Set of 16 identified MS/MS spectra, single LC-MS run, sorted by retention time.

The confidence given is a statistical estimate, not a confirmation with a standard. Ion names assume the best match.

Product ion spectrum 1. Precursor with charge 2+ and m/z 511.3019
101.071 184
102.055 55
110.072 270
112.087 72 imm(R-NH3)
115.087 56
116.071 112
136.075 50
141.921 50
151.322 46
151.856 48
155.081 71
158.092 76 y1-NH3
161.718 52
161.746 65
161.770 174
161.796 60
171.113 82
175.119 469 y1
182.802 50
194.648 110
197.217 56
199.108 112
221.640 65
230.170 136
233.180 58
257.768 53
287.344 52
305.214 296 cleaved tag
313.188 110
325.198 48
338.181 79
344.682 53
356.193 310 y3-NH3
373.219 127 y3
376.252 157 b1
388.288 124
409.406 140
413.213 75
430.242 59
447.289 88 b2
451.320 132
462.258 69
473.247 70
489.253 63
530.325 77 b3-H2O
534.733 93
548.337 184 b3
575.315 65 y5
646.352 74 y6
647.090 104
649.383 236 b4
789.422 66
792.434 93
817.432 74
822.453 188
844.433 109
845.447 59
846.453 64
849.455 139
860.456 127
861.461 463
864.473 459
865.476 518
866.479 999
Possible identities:
1. (+304.21)-AATTPTR, 90%
Backbone bonds with an ion: 5 of 6 | From protein: Nucleolar and coiled-body phosphoprotein 1 (NOLC1, Q14978)

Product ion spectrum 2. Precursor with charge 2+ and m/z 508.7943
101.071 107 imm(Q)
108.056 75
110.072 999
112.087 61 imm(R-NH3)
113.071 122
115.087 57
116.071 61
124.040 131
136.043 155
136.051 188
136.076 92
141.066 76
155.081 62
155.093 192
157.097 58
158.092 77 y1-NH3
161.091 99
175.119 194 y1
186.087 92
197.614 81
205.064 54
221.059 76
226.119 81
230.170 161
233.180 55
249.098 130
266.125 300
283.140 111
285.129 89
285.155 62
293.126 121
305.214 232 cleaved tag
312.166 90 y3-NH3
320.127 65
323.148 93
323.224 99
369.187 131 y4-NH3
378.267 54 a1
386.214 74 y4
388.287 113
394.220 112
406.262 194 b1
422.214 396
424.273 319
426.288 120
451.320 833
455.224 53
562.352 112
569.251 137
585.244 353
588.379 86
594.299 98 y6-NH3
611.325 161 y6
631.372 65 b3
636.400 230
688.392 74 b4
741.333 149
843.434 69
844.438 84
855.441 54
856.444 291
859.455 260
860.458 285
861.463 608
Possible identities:
1. (+304.21)-TPQGPGR, 85%
Backbone bonds with an ion: 4 of 6 | From protein: Anion exchange protein 2 (SLC4A2, P04920)

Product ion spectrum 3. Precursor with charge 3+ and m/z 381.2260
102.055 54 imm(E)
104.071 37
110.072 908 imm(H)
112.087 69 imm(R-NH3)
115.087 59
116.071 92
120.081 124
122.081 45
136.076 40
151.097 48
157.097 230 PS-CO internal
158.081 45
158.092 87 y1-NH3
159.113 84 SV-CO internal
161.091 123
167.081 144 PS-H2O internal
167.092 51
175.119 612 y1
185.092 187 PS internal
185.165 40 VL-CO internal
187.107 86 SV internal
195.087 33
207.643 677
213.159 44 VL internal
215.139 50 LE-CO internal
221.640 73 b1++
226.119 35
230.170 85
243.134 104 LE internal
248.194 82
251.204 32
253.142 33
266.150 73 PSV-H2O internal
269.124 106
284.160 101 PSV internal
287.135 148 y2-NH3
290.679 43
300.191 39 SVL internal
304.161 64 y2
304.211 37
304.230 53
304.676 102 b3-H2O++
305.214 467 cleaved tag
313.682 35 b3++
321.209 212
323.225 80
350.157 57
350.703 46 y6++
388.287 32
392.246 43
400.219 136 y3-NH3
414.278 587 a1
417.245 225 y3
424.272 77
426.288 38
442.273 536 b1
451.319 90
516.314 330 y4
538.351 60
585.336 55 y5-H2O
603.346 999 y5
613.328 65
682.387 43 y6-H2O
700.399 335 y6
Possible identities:
1. (+304.21)-HPSVLER, 99%
Backbone bonds with an ion: 6 of 6 | From protein: Nuclear receptor corepressor 2 (NCOR2, Q9Y618)

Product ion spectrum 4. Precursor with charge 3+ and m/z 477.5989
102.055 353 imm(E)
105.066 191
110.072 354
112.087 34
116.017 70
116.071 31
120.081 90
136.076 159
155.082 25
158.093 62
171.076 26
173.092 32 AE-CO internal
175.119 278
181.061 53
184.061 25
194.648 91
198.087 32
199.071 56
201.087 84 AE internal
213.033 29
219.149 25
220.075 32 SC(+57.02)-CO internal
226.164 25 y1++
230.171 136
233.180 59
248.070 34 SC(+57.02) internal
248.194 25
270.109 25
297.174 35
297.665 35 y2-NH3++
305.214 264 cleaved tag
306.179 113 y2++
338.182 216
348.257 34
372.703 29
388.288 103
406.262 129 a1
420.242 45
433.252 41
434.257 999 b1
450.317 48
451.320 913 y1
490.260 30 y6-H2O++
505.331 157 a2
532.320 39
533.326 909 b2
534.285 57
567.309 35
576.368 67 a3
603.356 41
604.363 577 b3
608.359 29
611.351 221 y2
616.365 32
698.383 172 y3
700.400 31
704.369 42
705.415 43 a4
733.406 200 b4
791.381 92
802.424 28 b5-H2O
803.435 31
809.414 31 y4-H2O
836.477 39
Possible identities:
1. (+304.21)-EVAESC(+57.02)K(+304.21), 98%
Backbone bonds with an ion: 6 of 6 | From protein: Isocitrate dehydrogenase [NAD] subunit alpha, mitochondrial (IDH3A, P50213)

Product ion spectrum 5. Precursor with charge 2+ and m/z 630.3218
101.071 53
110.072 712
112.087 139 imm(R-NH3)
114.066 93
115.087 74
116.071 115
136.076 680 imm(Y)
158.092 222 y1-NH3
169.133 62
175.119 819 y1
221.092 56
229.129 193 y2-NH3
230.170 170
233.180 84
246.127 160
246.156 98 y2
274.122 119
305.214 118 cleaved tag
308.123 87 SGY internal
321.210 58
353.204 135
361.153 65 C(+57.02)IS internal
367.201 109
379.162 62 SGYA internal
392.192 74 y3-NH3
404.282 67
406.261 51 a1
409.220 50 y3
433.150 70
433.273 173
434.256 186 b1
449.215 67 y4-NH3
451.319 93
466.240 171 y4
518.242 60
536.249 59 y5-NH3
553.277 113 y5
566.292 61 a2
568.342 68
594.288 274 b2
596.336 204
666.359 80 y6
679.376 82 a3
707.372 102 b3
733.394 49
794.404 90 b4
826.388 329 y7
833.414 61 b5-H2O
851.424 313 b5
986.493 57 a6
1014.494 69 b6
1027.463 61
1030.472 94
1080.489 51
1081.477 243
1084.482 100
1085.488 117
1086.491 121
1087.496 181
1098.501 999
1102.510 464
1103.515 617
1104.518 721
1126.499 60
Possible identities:
1. (+304.21)-EC(+57.02)ISGYAR, 99%
Backbone bonds with an ion: 7 of 7 | From protein: Protein disulfide isomerase CRELD2 (CRELD2, Q6UXH1)

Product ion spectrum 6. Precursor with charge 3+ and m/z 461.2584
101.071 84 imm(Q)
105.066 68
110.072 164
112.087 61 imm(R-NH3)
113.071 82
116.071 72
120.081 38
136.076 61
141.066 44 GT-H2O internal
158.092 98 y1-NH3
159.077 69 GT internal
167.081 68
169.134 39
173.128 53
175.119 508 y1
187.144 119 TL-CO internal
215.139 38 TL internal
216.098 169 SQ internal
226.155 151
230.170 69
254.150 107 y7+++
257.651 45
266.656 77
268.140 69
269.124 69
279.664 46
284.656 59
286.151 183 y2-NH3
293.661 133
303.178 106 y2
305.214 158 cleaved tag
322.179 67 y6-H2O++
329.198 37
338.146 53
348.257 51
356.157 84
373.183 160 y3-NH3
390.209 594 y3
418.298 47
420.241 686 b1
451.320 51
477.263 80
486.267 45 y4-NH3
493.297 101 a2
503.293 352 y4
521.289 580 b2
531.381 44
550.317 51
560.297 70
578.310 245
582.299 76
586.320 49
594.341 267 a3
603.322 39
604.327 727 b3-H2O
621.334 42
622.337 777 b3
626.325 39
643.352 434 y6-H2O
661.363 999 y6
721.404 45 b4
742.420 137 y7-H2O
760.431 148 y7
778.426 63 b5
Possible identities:
1. (+304.21)-DTTVGTLSQR, 99%
Backbone bonds with an ion: 9 of 9 | From protein: 26S proteasome non-ATPase regulatory subunit 7 (PSMD7, P51665)

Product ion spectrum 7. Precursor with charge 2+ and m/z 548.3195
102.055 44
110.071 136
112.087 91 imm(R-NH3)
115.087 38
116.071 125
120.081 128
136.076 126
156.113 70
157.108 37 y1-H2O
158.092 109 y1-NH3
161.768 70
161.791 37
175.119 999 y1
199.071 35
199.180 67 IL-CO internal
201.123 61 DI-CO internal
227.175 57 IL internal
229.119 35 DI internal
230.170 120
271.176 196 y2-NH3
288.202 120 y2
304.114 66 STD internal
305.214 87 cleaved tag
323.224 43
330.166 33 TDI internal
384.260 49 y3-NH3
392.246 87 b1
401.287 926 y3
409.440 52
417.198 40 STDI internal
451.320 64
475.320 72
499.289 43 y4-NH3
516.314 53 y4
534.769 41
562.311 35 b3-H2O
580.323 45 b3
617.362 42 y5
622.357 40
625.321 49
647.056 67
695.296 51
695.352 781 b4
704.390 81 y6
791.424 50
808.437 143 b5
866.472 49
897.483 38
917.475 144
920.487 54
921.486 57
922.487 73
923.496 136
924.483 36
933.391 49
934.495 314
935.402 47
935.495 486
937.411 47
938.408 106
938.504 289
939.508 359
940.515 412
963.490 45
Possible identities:
1. (+304.21)-SSTDILR, 99%
Backbone bonds with an ion: 6 of 6 | From protein: Protein AHNAK2 (AHNAK2, Q8IVF2)

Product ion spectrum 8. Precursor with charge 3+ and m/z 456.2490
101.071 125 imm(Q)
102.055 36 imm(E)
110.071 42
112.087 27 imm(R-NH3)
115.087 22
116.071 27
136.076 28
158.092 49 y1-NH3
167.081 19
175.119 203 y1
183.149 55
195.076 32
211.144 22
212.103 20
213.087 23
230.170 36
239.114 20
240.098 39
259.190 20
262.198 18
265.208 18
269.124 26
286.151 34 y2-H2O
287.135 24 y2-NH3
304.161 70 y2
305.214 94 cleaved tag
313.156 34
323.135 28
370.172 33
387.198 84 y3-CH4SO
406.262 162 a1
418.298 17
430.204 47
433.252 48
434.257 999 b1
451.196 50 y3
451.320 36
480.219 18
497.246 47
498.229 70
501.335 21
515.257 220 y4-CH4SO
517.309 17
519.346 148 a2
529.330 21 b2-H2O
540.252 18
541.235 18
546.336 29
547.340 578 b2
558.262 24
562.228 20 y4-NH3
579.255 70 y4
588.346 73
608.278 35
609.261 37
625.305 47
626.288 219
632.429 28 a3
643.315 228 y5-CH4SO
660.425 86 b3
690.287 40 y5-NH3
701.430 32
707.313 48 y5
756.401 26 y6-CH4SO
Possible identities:
1. (+304.21)-ELLQQM(+15.99)ER, 99%
Backbone bonds with an ion: 7 of 7 | From protein: Glutathione S-transferase LANCL1 (LANCL1, O43813)

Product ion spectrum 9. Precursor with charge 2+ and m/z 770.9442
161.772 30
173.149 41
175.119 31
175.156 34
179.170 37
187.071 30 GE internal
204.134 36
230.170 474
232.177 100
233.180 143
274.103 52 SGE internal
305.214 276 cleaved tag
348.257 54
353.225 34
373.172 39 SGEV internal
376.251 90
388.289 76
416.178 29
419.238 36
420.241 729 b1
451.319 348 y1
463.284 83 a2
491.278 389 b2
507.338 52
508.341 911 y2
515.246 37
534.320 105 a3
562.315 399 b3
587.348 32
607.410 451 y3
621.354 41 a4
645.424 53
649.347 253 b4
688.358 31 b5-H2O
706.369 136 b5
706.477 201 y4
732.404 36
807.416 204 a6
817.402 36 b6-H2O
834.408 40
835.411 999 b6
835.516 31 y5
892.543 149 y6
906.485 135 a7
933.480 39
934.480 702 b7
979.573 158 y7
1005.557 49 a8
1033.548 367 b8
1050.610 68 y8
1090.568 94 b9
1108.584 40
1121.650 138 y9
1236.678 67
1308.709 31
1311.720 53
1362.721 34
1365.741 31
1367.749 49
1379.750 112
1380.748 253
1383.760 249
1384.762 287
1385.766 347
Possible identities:
1. (+304.21)-DAASGEVVGK(+304.21), 99%
Backbone bonds with an ion: 9 of 9 | From protein: Thimet oligopeptidase (THOP1, P52888)

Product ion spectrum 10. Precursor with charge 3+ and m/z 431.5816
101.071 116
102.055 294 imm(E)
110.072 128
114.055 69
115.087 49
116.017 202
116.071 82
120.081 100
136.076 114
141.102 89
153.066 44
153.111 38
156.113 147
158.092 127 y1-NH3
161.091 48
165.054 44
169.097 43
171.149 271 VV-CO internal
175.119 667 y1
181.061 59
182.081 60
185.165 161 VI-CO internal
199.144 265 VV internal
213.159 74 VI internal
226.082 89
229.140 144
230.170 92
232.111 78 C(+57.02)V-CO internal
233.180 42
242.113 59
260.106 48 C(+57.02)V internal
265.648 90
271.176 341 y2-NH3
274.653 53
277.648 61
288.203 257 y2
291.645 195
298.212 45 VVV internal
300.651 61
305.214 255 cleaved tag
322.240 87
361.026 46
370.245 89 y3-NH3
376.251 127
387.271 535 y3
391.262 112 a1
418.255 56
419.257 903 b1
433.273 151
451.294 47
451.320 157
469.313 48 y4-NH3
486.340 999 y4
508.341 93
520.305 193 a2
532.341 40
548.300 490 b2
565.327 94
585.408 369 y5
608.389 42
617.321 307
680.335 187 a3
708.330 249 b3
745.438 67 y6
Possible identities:
1. (+304.21)-NEC(+57.02)VVVIR, 99%
Backbone bonds with an ion: 7 of 7 | From protein: Eukaryotic translation initiation factor 2 subunit 1 (EIF2S1, P05198)

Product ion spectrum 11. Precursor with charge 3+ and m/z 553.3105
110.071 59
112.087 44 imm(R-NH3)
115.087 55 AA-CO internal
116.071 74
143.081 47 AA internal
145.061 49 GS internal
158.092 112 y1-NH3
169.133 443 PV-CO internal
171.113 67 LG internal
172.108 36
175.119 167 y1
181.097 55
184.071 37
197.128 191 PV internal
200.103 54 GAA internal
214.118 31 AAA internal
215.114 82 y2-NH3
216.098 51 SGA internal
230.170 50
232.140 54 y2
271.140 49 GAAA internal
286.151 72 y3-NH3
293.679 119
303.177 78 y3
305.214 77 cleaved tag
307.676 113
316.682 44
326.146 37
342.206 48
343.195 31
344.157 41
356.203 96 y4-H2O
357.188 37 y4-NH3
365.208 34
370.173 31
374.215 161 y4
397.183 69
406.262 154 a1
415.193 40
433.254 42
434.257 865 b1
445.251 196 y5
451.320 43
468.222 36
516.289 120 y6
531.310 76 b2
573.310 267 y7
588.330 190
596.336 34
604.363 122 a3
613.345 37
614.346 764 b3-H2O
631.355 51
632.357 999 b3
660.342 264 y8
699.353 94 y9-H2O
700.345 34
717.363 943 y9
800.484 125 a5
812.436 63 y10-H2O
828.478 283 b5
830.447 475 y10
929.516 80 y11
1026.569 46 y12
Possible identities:
1. (+304.21)-EPTPVLGSGAAAAGR, 99%
Backbone bonds with an ion: 14 of 14 | From protein: Lamina-associated polypeptide 2, isoform alpha (TMPO, P42166)

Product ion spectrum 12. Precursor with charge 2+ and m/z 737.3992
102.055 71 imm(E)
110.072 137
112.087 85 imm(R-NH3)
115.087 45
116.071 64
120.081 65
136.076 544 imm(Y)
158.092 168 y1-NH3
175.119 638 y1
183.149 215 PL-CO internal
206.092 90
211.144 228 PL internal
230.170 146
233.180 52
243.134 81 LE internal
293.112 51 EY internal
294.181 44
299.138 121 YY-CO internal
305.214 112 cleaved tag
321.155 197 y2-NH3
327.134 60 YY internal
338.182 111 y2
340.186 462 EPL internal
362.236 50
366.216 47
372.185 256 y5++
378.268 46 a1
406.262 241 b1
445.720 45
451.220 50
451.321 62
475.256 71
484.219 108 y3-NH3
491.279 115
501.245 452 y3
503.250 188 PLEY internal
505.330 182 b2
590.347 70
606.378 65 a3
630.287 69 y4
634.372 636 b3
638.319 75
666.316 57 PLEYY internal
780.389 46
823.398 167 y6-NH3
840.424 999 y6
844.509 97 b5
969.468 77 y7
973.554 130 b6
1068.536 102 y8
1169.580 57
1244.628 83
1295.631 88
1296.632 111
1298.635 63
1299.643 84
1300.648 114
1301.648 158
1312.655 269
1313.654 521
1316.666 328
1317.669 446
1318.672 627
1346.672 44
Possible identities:
1. (+304.21)-TVEPLEYYR, 99%
Backbone bonds with an ion: 8 of 8 | From protein: Exosome complex component RRP43 (EXOSC8, Q96B26)

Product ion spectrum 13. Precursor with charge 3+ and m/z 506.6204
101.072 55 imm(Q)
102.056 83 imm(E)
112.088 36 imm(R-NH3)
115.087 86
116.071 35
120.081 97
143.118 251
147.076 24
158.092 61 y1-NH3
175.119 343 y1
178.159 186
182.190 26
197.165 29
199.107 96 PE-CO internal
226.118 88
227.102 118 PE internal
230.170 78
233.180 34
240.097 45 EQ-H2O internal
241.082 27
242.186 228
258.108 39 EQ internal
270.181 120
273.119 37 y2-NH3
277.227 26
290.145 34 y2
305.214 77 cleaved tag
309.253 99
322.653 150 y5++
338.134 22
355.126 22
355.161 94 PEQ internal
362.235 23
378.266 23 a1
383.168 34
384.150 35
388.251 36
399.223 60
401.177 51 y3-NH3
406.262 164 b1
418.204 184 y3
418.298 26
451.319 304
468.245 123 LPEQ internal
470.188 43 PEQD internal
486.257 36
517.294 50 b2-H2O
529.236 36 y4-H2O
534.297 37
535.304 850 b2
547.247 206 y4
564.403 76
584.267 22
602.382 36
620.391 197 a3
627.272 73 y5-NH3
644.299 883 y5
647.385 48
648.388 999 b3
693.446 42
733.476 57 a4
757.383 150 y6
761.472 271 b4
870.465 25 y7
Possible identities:
1. (+304.21)-TELILPEQDR, 99%
Backbone bonds with an ion: 9 of 9 | From protein: Protein AHNAK2 (AHNAK2, Q8IVF2)

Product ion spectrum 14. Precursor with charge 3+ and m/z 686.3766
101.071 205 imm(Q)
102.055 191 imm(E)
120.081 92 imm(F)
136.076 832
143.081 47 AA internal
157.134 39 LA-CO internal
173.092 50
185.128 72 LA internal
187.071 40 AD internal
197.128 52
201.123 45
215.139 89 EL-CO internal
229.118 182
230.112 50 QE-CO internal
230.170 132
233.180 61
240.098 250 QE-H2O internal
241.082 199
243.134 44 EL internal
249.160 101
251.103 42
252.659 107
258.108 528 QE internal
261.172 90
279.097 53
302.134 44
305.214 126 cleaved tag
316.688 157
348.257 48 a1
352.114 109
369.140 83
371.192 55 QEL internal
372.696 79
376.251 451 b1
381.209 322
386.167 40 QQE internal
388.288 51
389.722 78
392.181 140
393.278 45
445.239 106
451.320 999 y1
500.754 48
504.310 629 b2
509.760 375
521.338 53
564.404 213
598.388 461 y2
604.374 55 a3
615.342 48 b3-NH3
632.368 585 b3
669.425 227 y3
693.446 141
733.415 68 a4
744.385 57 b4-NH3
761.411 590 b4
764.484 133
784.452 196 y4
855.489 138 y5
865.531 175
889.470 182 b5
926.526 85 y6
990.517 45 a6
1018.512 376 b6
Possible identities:
1. (+304.21)-AQQEQELAADAFK(+304.21), 99%
Backbone bonds with an ion: 12 of 12 | From protein: Glucosidase 2 subunit beta (PRKCSH, P14314)

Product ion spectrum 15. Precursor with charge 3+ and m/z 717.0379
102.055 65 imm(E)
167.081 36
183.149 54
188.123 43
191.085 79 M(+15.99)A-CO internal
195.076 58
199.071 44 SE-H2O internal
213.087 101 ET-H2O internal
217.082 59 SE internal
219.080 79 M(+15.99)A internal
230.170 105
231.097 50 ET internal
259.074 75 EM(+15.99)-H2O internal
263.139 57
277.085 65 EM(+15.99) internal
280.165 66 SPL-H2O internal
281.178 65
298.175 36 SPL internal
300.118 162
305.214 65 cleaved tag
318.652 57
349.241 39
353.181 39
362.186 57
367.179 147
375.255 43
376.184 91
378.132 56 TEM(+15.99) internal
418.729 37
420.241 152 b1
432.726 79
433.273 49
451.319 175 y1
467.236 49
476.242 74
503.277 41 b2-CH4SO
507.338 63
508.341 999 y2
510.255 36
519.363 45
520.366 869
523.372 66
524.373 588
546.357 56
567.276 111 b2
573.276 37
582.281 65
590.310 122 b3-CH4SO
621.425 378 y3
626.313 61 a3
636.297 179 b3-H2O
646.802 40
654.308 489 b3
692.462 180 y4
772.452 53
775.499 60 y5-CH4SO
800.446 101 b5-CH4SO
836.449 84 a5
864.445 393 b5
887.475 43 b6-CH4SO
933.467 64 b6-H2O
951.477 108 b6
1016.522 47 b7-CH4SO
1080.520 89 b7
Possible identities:
1. (+304.21)-DM(+15.99)SPLSETEM(+15.99)ALGK(+304.21), 99%
Backbone bonds with an ion: 10 of 13 | From protein: Microtubule-associated protein 4 (MAP4, P27816)

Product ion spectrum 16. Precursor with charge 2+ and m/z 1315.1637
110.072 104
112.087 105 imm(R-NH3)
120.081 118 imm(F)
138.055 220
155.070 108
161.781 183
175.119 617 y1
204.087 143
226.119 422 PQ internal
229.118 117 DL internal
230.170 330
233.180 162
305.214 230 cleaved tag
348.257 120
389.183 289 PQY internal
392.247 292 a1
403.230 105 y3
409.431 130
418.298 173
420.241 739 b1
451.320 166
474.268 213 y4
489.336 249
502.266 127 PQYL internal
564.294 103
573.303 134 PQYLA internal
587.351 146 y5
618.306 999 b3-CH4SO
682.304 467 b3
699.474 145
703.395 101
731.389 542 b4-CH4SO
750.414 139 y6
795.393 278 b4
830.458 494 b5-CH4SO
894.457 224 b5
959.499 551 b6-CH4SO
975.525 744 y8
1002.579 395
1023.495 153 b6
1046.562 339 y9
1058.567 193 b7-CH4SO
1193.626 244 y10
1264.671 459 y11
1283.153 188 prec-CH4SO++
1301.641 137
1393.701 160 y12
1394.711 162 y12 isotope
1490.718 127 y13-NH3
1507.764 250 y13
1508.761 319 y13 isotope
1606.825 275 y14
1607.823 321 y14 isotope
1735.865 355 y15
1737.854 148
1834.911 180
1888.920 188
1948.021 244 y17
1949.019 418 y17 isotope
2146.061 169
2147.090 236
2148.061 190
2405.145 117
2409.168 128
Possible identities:
1. (+304.21)-DM(+15.99)DLVEVNEAFAPQYLAVER, 99%
Backbone bonds with an ion: 16 of 19 | From protein: 3-ketoacyl-CoA thiolase, mitochondrial (ACAA2, P42765)

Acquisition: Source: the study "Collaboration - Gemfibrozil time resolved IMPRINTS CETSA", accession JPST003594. The origin of the sample is Homo sapiens. Proteolysis was carried out with trypsin. Tandem mass spectra were obtained on Q Exactive by means of HCD fragmentation.